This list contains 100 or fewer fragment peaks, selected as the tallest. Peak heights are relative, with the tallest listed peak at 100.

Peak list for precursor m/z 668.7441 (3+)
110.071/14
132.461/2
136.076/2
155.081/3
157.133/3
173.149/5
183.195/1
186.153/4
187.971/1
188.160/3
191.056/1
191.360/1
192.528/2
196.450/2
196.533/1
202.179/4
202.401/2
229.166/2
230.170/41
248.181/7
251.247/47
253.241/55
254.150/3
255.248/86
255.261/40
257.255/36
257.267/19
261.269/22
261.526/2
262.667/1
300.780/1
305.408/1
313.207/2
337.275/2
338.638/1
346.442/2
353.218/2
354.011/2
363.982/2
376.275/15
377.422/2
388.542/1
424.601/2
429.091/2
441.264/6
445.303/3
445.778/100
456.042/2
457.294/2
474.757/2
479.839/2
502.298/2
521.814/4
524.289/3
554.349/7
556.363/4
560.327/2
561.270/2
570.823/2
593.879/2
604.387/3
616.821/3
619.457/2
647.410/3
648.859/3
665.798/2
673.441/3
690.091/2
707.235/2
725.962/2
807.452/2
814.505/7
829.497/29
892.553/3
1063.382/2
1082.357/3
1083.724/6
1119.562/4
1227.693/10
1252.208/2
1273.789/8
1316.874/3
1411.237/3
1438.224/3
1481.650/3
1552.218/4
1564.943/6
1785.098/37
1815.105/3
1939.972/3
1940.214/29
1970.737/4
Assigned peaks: y1 at 376.275, y3 at 604.387, y5 at 829.497, y6²⁺ at 593.879, y7 at 1273.789, y11²⁺ at 814.505, b3-CH4SO at 441.264, b4-CH4SO at 554.349, b11-CH4SO at 1564.943, prec-CH4SO³⁺ at 647.410, intact tag at 230.170
Hits:
1. [TMT6plex]-M[Oxidation]GALISK[TMT6plex]PQLDK[TMT6plex] - fairly confident
Molecular formula: C81[13C]12H161N18[15N]3O24S
Theoretical neutral mass: 2003.2058 Da
Precursor error: +2.3 ppm
Share of listed intensity explained: 16%
Bonds covered: 6 of 11
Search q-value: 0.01
Taxon: Cyprinodon variegatus
Measured neutral mass: 2003.210 Da
Residues whose order the peaks leave open: G2-I5, P8-Q9, L10-D11

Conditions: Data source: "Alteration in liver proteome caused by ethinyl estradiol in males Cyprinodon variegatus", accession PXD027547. The analysed material came from Cyprinodon variegatus. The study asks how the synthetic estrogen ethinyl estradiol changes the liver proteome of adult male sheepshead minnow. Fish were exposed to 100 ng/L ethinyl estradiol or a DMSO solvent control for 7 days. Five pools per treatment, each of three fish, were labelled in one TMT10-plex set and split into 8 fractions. The enzyme used for digestion was trypsin. The instrument in this experiment was LTQ Orbitrap Elite.